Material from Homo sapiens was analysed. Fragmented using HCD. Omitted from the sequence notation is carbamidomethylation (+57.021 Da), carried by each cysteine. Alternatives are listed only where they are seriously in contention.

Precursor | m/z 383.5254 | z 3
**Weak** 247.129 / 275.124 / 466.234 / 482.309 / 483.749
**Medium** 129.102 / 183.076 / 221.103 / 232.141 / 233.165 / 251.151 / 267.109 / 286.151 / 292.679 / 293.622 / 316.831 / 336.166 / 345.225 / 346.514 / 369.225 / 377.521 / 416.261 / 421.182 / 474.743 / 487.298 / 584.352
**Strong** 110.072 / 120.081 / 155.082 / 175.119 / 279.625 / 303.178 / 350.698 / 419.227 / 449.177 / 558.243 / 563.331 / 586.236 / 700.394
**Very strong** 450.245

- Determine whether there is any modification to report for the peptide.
  Yes, this peptide has cyclisation to pyroglutamate on the N-terminus.

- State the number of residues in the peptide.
  It contains 9 residues.

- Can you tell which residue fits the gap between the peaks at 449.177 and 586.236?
  The difference is 137.059, which corresponds to histidine (H), residue mass 137.059.

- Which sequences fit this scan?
  [Gln->pyro-Glu]-QAEHHLFQR - 99%

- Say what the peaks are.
  175.119 [y1]; 303.178 [y2]; 450.245 [y3]; 563.331 [y4]; 700.394 [y5]; 350.698 [y5++]; 419.227 [y6++]; 483.749 [y7++]; 346.514 [y8+++]; 183.076 [b2]; 449.177 [b4]; 586.236 [b5]; 293.622 [b5++]; 286.151 [y2-NH3]; 474.743 [y7-H2O++]; 155.082 [a2]; 421.182 [a4]; 558.243 [a5]; 377.521 [precursor-H2O+++]; 247.129 [int HH-CO]; 251.151 [int HL]; 267.109 [int EH]; 275.124 [int HH]; 110.072 [immonium H]; 120.081 [immonium F]